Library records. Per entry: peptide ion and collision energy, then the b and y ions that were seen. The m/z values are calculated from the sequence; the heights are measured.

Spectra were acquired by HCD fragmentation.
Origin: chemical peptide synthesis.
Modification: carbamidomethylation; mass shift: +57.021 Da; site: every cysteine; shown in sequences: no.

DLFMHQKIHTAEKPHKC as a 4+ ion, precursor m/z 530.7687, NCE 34
538.616   999 [y(13)³⁺]
631.319   969 [y(15)³⁺]
229.118   729 [b(2)]
179.048   629 [y(1)]
541.255   519 [y(4)]
307.143   509 [y(2)]
582.296   509 [y(14)³⁺]
271.131   430 [y(4)²⁺]
485.742   290 [y(8)²⁺]
554.272   250 [y(9)²⁺]
376.187   230 [b(3)]
444.202   210 [y(3)]
369.850   200 [y(9)³⁺]
807.420   200 [y(13)²⁺]
738.891   150 [y(12)²⁺]
626.319   110 [b(10)²⁺]
798.393   110 [y(6)]
669.350   100 [y(5)]
869.430   100 [y(7)]
970.477   100 [y(8)]
527.273   90 [b(13)³⁺]
610.814   80 [y(10)²⁺]
335.179   70 [y(5)²⁺]
435.219   70 [y(7)²⁺]
674.861   70 [y(11)²⁺]
575.795   60 [b(9)²⁺]
407.545   40 [y(10)³⁺]
726.359   40 [b(12)²⁺]
450.243   30 [y(11)³⁺]
492.930   30 [y(12)³⁺]
605.310   30 [b(15)³⁺]
648.009   30 [b(16)³⁺]
669.013   30 [y(16)³⁺]
790.406   30 [b(13)²⁺]
900.440   30 [b(7)]
1107.536   30 [y(9)]
661.837   20 [b(11)²⁺]
772.345   20 [b(6)]
872.940   20 [y(14)²⁺]
222.605   10 [y(3)²⁺]
384.199   10 [b(9)³⁺]
946.475   10 [y(15)²⁺]

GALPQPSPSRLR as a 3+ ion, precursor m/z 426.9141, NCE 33
406.741   999 [y(7)²⁺]
519.296   849 [y(9)²⁺]
812.474   280 [y(7)]
470.770   130 [y(8)²⁺]
575.838   70 [y(10)²⁺]
175.119   50 [y(1)]
314.698   50 [y(5)²⁺]
628.389   50 [y(5)]
129.066   40 [b(2)]
242.150   40 [b(3)]
611.357   40 [y(11)²⁺]
358.214   30 [y(6)²⁺]
715.421   30 [y(6)]
288.203   10 [y(2)]

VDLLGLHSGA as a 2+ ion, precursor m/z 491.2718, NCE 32
541.273   999 [y(6)]
215.103   799 [b(2)]
371.167   779 [y(4)]
654.357   729 [y(7)]
882.468   509 [y(9)]
767.441   460 [y(8)]
328.187   370 [b(3)]
484.251   100 [y(5)]

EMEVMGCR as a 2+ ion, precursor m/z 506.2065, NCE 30
523.212   999 [y(4)]
392.171   629 [y(3)]
622.280   480 [y(5)]
751.323   480 [y(6)]
175.119   170 [y(1)]
261.090   120 [b(2)]
390.133   90 [b(3)]
335.150   40 [y(2)]
262.109   10 [y(4)²⁺]

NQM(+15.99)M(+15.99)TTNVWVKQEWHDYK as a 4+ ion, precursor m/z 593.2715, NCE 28
709.846   999 [y(10)²⁺]
310.176   655 [y(2)]
816.402   482 [y(12)²⁺]
243.109   379 [b(2)]
616.807   344 [y(9)²⁺]
567.272   276 [y(8)²⁺]
759.380   276 [y(11)²⁺]
709.992   241 [y(16)³⁺]
147.113   138 [y(1)]
473.567   138 [y(10)³⁺]
562.262   138 [y(4)]
687.637   138 [b(16)³⁺]
853.318   138 [b(7)]
866.926   138 [y(13)²⁺]
1133.537   138 [y(8)]
917.450   103 [y(14)²⁺]
1005.442   103 [y(7)]
374.674   69 [y(5)²⁺]
748.341   69 [y(5)]
877.384   69 [y(6)]
952.386   69 [b(8)]
425.203   34 [y(3)]
506.589   34 [y(11)³⁺]
638.227   34 [b(5)]
660.981   34 [y(15)³⁺]

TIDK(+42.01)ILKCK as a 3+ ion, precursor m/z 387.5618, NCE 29
473.773   999 [y(7)²⁺]
307.143   420 [y(2)]
661.407   370 [y(5)]
548.323   340 [y(4)]
530.315   290 [y(8)²⁺]
416.260   260 [y(6)²⁺]
435.238   230 [y(3)]
147.113   160 [y(1)]
215.139   120 [b(2)]
946.539   90 [y(7)]
831.512   40 [y(6)]

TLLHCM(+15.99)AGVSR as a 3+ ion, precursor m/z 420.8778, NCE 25
523.747   999 [y(9)²⁺]
467.205   350 [y(8)²⁺]
796.344   200 [y(7)]
580.289   190 [y(10)²⁺]
418.241   170 [y(4)]
215.139   120 [b(2)]
489.278   90 [y(5)]
361.219   50 [y(3)]
262.151   40 [y(2)]
636.313   40 [y(6)]
175.119   20 [y(1)]
386.678   20 [b(6)²⁺]
398.676   20 [y(7)²⁺]
772.348   20 [b(6)]

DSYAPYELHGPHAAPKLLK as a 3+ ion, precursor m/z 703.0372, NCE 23
835.972   999 [y(15)²⁺]
366.130   200 [b(3)]
437.167   190 [b(4)]
871.491   180 [y(16)²⁺]
953.023   50 [y(17)²⁺]
787.446   30 [y(14)²⁺]
203.066   20 [b(2)]
516.322   20 [y(10)²⁺]
641.393   20 [y(12)²⁺]
705.914   20 [y(13)²⁺]

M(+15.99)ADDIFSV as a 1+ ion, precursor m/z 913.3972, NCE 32
449.134   999 [b(4)]
219.080   240 [b(2)]
334.107   190 [b(3)]
562.218   180 [b(5)]
709.286   30 [b(6)]
205.118   20 [y(2)]
352.187   20 [y(3)]
796.318   10 [b(7)]

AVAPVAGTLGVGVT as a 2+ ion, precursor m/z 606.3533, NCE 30
171.113   999 [b(2)]
120.066   739 [y(1)]
242.150   539 [b(3)]
993.573   450 [b(12)]
837.483   380 [b(10)]
667.377   290 [b(8)]
509.308   250 [b(6)]
339.203   240 [b(4)]
566.330   220 [b(7)]
219.134   210 [y(2)]
438.271   190 [b(5)]
936.551   140 [b(11)]
780.461   130 [b(9)]
276.155   110 [y(3)]
970.557   110 [y(11)]
774.436   70 [y(9)]
432.245   60 [y(5)]
375.224   40 [y(4)]
545.329   40 [y(6)]
646.377   40 [y(7)]
703.398   30 [y(8)]